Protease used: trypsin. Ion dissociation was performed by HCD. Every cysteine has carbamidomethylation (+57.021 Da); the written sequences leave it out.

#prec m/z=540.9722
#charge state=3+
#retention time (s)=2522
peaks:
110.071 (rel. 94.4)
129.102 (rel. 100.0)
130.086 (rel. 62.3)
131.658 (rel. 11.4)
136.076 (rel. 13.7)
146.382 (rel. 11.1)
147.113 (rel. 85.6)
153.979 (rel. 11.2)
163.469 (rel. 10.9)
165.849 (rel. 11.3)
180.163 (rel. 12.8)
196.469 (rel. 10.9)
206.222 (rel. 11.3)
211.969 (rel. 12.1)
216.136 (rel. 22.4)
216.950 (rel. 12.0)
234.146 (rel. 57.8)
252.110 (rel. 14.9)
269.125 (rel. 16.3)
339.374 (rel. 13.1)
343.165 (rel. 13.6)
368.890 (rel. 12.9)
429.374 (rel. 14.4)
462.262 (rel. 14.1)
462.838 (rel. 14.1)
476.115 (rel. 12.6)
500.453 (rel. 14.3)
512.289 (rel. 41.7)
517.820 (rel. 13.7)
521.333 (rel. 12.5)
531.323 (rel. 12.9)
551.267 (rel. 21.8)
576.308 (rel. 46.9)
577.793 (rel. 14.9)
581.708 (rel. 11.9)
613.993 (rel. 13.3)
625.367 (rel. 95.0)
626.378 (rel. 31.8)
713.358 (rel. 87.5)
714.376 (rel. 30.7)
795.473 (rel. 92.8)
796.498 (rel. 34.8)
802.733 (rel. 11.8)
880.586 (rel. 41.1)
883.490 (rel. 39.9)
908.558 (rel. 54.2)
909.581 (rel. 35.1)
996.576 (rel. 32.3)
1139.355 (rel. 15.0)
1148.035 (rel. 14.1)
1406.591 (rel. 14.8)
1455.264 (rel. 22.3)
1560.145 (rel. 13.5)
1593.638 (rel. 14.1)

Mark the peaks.
- 110.071: immonium H
- 129.102: y1-H2O
- 130.086: y1-NH3
- 147.113: y1
- 216.136: y2-H2O
- 234.146: y2
- 252.110: HN internal
- 462.262: y4
- 512.289: b4
- 625.367: b5
- 713.358: y6
- 795.473: b7
- 908.558: b8

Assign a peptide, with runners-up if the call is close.
[Acetyl]-ERLAILGIHNEVSK
Chance of being right: 99%
Also possible: -

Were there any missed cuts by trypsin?
The missed-cleavage count is 1, with no cut after R2.

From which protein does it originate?
Alpha-actinin-1 (ACTN1, P12814), residues 564 to 577.